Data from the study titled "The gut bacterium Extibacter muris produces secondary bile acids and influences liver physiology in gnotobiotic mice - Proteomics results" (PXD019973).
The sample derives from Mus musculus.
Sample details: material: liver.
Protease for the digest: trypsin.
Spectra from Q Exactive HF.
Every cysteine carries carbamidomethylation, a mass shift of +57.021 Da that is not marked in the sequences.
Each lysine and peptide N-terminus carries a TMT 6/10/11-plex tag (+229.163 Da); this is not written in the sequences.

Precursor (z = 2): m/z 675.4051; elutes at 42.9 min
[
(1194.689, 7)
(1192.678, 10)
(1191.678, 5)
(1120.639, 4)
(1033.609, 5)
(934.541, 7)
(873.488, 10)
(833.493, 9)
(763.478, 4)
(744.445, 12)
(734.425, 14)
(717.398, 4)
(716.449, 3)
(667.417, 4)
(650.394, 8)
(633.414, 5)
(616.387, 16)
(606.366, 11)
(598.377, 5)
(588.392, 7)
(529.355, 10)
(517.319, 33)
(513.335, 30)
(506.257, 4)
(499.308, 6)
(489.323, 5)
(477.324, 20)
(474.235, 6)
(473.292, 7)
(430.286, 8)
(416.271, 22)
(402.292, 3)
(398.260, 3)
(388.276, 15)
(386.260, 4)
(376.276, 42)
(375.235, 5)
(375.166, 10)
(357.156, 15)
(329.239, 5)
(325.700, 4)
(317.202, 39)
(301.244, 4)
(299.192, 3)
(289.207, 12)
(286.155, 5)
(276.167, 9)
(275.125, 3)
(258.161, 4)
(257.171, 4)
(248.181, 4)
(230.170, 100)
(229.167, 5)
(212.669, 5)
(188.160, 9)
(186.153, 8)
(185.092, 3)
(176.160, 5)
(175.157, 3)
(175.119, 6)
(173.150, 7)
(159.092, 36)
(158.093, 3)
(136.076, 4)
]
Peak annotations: 376.276 is y1, 477.324 is y2, 606.366 is y3, 734.425 is y4, 833.493 is y5, 934.541 is y6, 1033.609 is y7, 317.202 is b1, 416.271 is b2, 517.319 is b3, 616.387 is b4, 744.445 is b5, 873.488 is b6, 717.398 is y4-17, 398.260 is b2-18, 499.308 is b3-18, 598.377 is b4-18, 289.207 is a1, 388.276 is a2, 489.323 is a3, 588.392 is a4, 716.449 is a5, 230.170 is tag ion
Likeliest peptide: SVTVQETK
Certainty: very strong
Also possible: none in contention
Mods: only the fixed ones
Formula: C53[13C]8H106N12[15N]2O19
Monoisotopic mass: 1348.7968 Da
Precursor mass error: -0.8 ppm
Backbone bonds with an ion: 7 of 7
Order not fixed by the main ion series: none